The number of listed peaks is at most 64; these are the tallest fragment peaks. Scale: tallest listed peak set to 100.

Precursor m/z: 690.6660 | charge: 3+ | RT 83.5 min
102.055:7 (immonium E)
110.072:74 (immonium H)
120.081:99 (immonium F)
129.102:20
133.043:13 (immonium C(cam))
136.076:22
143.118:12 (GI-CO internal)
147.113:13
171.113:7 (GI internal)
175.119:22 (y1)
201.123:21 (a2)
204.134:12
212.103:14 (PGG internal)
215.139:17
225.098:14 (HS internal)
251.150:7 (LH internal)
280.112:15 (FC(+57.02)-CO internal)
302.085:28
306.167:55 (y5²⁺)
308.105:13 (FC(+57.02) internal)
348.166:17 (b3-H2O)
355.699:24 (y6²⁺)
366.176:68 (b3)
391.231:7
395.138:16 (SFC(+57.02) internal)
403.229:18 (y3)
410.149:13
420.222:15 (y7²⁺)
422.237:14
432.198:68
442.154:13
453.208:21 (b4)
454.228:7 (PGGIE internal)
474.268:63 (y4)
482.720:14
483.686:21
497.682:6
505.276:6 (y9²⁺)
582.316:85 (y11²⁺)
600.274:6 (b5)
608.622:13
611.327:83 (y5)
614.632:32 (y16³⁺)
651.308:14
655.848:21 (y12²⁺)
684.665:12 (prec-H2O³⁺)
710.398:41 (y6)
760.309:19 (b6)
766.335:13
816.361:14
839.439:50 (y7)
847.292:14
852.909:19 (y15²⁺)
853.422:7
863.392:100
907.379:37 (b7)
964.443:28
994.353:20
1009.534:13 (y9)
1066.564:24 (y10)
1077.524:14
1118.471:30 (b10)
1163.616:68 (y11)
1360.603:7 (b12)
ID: DLHSFC(+57.02)FPGGIEVHAVER
Est. probability: 0.99
Lower-ranked matches: n/a
Theoretical neutral mass: 2068.9789 Da
Error: -1.3 ppm
Share of listed intensity explained: 70%
Measured neutral mass: 2068.976 Da
Probable co-eluting peptide: EC(+57.02)HC(+57.02)M(+15.99)LFLTPDNDFAGK/3 at m/z 690.96, with y1 147.113, y2 204.134, y4 422.237, y6 651.308, y7 766.335, b6 847.292, y8 863.392, y9 964.443, b7 994.353, y10 1077.524

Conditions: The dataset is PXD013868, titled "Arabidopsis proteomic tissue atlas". Species of origin: Arabidopsis thaliana. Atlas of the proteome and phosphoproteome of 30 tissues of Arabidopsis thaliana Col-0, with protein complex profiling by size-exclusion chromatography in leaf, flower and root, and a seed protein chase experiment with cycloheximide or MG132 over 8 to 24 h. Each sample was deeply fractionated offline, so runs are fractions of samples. Conditions of this sample: strain: Columbia-0; genotype: wild type. enzyme=trypsin. Which instrument and fragmentation? Q Exactive HF and HCD.